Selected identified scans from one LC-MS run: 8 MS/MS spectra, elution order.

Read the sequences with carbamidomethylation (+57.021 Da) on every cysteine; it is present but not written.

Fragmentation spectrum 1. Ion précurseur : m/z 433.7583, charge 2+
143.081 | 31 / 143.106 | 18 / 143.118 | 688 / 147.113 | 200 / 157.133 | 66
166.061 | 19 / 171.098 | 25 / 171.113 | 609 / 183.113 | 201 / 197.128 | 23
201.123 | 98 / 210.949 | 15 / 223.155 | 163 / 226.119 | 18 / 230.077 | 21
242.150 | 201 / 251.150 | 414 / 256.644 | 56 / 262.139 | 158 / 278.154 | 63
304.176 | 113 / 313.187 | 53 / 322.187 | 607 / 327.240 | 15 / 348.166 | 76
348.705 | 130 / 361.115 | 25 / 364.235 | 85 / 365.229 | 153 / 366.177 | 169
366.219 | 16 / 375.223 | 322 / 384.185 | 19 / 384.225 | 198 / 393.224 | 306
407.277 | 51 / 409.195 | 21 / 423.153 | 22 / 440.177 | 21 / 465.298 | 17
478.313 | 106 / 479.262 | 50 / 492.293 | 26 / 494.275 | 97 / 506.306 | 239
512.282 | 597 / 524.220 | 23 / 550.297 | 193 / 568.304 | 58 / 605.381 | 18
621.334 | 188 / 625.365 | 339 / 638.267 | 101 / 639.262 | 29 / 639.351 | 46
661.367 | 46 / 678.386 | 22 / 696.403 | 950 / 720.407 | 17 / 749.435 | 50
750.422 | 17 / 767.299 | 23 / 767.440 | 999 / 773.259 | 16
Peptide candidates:
  VAALHLDK (confident)
Elemental formula: C39H67N11O11; Calculated mass: 865.5022 Da; Backbone bonds with an ion: 7 of 7
Ion assignments: y7 = 767.440, y6 = 696.403, a2 = 143.118, b2 = 171.113, internal ALH = 322.187, y4 = 512.282, internal LH = 251.150, y5 = 625.365, y3 = 375.223, internal AALH = 393.224, b3 = 242.150, y1 = 147.113, y7++ = 384.225, internal HLD = 366.177, internal LH-CO = 223.155, y2 = 262.139, y6++ = 348.705, y4-H2O = 494.275, internal LHL = 364.235, y4++ = 256.644, y5++ = 313.187, y7-H2O = 749.435, internal LHLD = 479.262, internal AA = 143.081, b5 = 492.293, b6 = 605.381, b7 = 720.407

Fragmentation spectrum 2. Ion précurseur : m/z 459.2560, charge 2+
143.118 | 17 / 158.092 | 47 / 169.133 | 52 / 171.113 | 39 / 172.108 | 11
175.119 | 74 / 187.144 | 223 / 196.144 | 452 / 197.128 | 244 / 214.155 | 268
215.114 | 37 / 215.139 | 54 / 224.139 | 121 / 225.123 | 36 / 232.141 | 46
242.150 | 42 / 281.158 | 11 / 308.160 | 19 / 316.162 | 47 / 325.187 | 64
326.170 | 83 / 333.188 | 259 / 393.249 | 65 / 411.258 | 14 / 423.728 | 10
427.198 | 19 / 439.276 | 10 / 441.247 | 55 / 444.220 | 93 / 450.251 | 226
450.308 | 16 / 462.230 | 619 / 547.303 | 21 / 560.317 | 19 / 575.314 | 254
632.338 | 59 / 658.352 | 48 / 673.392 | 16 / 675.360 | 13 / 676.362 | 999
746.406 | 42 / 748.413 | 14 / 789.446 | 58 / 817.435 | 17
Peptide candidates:
  QITIETGR (confident)
Elemental formula: C38H68N12O14; Calculated mass: 916.4978 Da; Backbone bonds with an ion: 7 of 7
Ion assignments: y6 = 676.362, y4 = 462.230, a2 = 214.155, y3 = 333.188, y5 = 575.314, internal IT-H2O = 197.128, parent-H2O++ = 450.251, internal IT-CO = 187.144, b2-H2O = 224.139, y4-H2O = 444.220, b3-NH3 = 326.170, y1 = 175.119, b3-H2O = 325.187, y7 = 789.446, internal IT = 215.139, y6-H2O = 658.352, y3-NH3 = 316.162, y1-NH3 = 158.092, y2 = 232.141, b2 = 242.150, y2-NH3 = 215.114, b2-NH3 = 225.123

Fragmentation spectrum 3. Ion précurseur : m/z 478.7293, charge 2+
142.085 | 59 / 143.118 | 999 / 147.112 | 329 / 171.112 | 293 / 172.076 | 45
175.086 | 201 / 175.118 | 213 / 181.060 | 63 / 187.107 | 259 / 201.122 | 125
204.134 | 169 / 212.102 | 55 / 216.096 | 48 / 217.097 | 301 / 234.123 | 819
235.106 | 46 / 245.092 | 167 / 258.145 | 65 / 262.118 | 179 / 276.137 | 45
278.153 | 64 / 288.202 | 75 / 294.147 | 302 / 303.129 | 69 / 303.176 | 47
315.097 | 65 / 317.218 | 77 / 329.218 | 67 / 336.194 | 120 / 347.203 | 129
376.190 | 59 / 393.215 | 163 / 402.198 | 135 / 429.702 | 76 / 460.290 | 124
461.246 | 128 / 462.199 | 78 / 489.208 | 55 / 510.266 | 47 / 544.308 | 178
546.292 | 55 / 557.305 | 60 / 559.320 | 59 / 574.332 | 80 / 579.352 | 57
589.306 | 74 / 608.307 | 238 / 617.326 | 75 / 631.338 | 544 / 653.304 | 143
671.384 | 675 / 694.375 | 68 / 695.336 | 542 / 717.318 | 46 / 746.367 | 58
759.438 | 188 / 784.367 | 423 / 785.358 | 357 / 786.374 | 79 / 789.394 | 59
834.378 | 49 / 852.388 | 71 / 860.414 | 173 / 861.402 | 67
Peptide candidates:
  NFSSQVM(+15.99)K (confident)
Elemental formula: C40H65N11O14S; Calculated mass: 955.4433 Da; Backbone bonds with an ion: 5 of 7
Ion assignments: a2 = 234.123, y6-CH4SO = 631.338, y6 = 695.336, y1 = 147.112, y2 = 294.147, y5 = 608.307, b2 = 262.118, y5-CH4SO = 544.308, b2-NH3 = 245.092, y3 = 393.215, internal SSQV = 402.198, internal SQVM(+15.99) = 462.199, internal SSQ = 303.129, y3-CH4SO = 329.218, y3-NH3 = 376.190, y2-H2O = 276.137

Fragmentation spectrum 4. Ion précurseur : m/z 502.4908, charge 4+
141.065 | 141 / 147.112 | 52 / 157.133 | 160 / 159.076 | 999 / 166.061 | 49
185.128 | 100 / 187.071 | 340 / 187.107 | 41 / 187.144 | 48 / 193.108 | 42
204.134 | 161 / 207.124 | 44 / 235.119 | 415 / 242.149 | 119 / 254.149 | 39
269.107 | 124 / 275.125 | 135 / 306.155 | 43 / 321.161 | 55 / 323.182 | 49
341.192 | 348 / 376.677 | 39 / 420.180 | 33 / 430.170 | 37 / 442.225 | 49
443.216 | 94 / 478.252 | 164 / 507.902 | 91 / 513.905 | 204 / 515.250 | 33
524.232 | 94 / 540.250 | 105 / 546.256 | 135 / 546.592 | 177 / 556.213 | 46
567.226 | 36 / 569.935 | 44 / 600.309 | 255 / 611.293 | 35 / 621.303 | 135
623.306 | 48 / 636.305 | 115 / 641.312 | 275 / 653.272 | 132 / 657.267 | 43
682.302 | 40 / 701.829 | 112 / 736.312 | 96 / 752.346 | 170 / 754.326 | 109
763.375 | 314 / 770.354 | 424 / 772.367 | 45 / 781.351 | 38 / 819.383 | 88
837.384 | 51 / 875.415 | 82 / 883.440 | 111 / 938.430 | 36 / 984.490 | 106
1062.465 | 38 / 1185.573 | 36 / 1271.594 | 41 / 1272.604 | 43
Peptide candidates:
  DALAPHMSAETLEYHHGK (confident)
Elemental formula: C87H131N25O28S; Calculated mass: 2005.9316 Da; Backbone bonds with an ion: 14 of 17
Ion assignments: a2 = 159.076, y6 = 770.354, internal PH = 235.119, y3 = 341.192, b2 = 187.071, y5 = 641.312, y13+++ = 513.905, y14+++ 13C = 546.592, y6-H2O = 752.346, y4 = 478.252, y2 = 204.134, internal AL-CO = 157.133, internal HH = 275.125, y14+++ = 546.256, internal PHMSAE = 653.272, internal HM = 269.107, y11++ = 636.305, y12++ = 701.829, y7 = 883.440, y8 = 984.490, internal AL = 185.128, y5++ = 321.161, y1 = 147.112, y3-H2O = 323.182, y7++ = 442.225, internal PH-CO = 207.124, y15+++ = 569.935, y11 13C = 1272.604, internal APH = 306.155, y11 = 1271.594, y2-NH3 = 187.107, y6-H2O++ = 376.677, internal EYH = 430.170, internal EYHH = 567.226

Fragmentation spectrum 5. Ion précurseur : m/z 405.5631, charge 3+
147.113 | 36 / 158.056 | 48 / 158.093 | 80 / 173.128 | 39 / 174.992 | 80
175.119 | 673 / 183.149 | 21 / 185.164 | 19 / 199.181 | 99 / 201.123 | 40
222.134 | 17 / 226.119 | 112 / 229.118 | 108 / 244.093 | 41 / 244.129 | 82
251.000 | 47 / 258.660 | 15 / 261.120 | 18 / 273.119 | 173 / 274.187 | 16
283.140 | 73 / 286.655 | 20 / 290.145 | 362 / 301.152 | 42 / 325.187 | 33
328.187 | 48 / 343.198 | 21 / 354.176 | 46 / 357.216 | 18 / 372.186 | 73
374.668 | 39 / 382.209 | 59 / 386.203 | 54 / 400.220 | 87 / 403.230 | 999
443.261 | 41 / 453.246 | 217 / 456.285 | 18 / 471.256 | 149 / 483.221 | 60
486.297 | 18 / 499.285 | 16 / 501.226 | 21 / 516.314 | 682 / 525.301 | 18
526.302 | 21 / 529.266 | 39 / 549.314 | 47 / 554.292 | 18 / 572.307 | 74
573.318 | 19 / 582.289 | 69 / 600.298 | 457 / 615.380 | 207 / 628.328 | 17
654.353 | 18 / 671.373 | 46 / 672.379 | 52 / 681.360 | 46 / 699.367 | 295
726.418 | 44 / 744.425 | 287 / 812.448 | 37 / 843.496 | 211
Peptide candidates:
  AGDKVEVLIDR (confident)
Elemental formula: C52H91N15O18; Calculated mass: 1213.6667 Da; Backbone bonds with an ion: 8 of 10
Ion assignments: y3 = 403.230, y4 = 516.314, y1 = 175.119, b6 = 600.298, y2 = 290.145, b7 = 699.367, y6 = 744.425, b5-H2O = 453.246, y7 = 843.496, y5 = 615.380, y2-NH3 = 273.119, b5 = 471.256, internal VE = 229.118, internal GDKV = 400.220, internal DK = 244.129, y1-NH3 = 158.093, a6 = 572.307, b4 = 372.186, b6-H2O = 582.289, y3-NH3 = 386.203, internal VEV = 328.187, a7 = 671.373, b4-H2O = 354.176, b7-H2O = 681.360, y6-H2O = 726.418, internal GDK = 301.152, a5 = 443.261, b3 = 244.093, internal VE-CO = 201.123, b8 = 812.448, internal DKV = 343.198, y8++ = 486.297, y4-NH3 = 499.285, y4++ = 258.660

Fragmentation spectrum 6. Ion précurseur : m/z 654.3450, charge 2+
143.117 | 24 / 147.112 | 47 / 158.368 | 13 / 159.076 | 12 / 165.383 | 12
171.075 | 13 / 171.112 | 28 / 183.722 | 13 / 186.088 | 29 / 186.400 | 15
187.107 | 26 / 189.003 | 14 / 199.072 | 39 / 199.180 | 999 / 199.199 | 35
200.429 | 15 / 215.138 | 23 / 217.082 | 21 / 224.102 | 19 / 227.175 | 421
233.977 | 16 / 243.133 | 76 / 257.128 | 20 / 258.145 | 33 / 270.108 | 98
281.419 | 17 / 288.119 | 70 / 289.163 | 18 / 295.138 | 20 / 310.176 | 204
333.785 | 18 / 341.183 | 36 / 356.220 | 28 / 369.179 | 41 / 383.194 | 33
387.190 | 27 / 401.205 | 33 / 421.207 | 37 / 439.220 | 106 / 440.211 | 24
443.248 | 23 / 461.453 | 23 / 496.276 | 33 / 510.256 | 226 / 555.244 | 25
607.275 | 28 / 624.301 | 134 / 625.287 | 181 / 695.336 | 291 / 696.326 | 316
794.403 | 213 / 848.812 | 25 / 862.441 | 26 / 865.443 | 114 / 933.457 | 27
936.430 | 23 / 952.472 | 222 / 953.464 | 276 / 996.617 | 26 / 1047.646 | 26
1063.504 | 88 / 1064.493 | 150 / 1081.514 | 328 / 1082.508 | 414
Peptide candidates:
  LIESAVANAEYK (confident)
Elemental formula: C58H94N14O20; Calculated mass: 1306.6769 Da; Backbone bonds with an ion: 10 of 11
Ion assignments: a2 = 199.180, b2 = 227.175, y10 13C = 1082.508, y10 = 1081.514, y6 = 695.336, y4 = 510.256, y9 = 952.472, y7 = 794.403, y2 = 310.176, y10-NH3 = 1064.493, y5 = 624.301, y8 = 865.443, y3 = 439.220, internal ESA-H2O = 270.108, y10-H2O = 1063.504, internal IE = 243.133, internal ESA = 288.119, y1 = 147.112, internal ES-H2O = 199.072, y3-H2O = 421.207, b5-H2O = 496.276, internal SAV = 258.145, internal IESA = 401.205, internal AN = 186.088, y5-NH3 = 607.275, b3 = 356.220, internal AV = 171.112, internal ESAV = 387.190, internal AV-CO = 143.117, internal IE-CO = 215.138, b4 = 443.248, internal ES = 217.082, internal SA = 159.076

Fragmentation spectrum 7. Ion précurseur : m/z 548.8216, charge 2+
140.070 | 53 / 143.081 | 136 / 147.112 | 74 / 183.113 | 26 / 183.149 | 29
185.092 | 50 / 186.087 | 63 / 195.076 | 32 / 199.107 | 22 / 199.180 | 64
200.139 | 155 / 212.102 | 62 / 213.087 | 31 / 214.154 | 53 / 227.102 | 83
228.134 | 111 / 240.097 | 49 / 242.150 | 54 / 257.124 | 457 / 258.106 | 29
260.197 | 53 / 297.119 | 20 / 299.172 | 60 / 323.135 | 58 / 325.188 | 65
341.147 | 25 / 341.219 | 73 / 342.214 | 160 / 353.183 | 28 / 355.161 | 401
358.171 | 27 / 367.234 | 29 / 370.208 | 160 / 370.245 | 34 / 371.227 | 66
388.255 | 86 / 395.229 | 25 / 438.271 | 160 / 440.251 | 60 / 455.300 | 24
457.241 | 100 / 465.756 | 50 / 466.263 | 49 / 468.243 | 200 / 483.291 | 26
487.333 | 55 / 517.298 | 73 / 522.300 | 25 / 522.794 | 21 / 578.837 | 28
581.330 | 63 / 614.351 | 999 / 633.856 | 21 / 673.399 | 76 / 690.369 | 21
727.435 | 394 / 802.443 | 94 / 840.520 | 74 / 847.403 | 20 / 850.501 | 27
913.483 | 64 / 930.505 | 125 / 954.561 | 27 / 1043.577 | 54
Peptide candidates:
  AANLLPEQIK (confident)
Elemental formula: C49H85N13O15; Calculated mass: 1095.6288 Da; Backbone bonds with an ion: 8 of 9
Ion assignments: y5 = 614.351, b3 = 257.124, internal PEQ = 355.161, y6 = 727.435, internal LPEQ = 468.243, internal NLLP = 438.271, a4 = 342.214, b4 = 370.208, internal NL-CO = 200.139, b2 = 143.081, internal NL = 228.134, y3 = 388.255, internal PE = 227.102, y1 = 147.112, y7 = 840.520, y4 = 517.298, internal NLL = 341.219, y3-NH3 = 371.227, internal AN = 186.087, internal ANL = 299.172, internal QI = 242.150, y2 = 260.197, internal QI-CO = 214.154, b3-NH3 = 240.097, b5-NH3 = 466.263, y3-H2O = 370.245, internal EQ = 258.106, b4-NH3 = 353.183, y8 = 954.561, b5 = 483.291, a5 = 455.300, internal PE-CO = 199.107
Likely interfering peptide: ETQQLIQEADRIAK, 3+, precursor 548.30. Ions: y4 = 487.333, y6 = 673.399, y7 = 802.443, y8 = 930.505, y9 = 1043.577

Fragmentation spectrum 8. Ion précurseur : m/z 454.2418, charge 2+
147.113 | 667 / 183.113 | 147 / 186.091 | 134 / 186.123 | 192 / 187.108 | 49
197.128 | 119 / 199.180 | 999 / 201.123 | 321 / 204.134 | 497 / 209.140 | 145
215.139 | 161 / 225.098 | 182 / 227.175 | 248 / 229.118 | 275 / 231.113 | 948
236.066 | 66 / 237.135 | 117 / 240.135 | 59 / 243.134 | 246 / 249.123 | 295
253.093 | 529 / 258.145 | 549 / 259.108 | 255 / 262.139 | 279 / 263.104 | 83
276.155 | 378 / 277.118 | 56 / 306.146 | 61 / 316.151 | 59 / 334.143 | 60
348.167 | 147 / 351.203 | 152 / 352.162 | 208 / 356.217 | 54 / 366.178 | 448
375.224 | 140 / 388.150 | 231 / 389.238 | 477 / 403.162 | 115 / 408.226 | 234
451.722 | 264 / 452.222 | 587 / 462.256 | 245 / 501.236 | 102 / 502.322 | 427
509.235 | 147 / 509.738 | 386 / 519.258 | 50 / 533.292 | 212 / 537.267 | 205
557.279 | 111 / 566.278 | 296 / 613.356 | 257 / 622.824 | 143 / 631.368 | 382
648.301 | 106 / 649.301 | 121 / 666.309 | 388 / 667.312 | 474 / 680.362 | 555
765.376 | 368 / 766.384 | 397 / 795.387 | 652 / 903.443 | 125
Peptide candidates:
  EFELLEK (confident)
Elemental formula: C42H66N8O14; Calculated mass: 906.4698 Da; Backbone bonds with an ion: 5 of 6
Ion assignments: y1 = 147.113, y2-H2O = 258.145, y3 = 389.238, y4 = 502.322, y5 = 631.368, y2 = 276.155, a2 = 249.123, y5-H2O = 613.356, b2-H2O = 259.108, b3-H2O = 388.150, b4-H2O = 501.236, b2 = 277.118, internal ELL = 356.217
Likely interfering peptide: LLIDHVEEGFGK, 3+, precursor 452.91. Ions: y2 = 204.134, b2 = 227.175, y3 = 351.203, y4 = 408.226, y5 = 537.267, y6 = 666.309, y7 = 765.376

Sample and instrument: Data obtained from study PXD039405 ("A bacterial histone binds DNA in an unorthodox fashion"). The study tests whether the histone-fold protein Bd0055 is an abundant chromatin component in the predatory bacterium Bdellovibrio bacteriovorus. Label-free proteomics was done on whole cell extracts of attack-phase cells and on sucrose-gradient fractions (soluble top fraction versus nucleoid fraction) to measure protein abundance and nucleoid enrichment. This deposit holds whole cell extract runs and top-fraction runs, each in duplicate. Sample details: organism: Bdellovibrio bacteriovorus; material: cells; extract: whole cell extract; method: Q Exactive, HCD, 120 min gradient. Digestion protease: trypsin. Precursors were fragmented using HCD.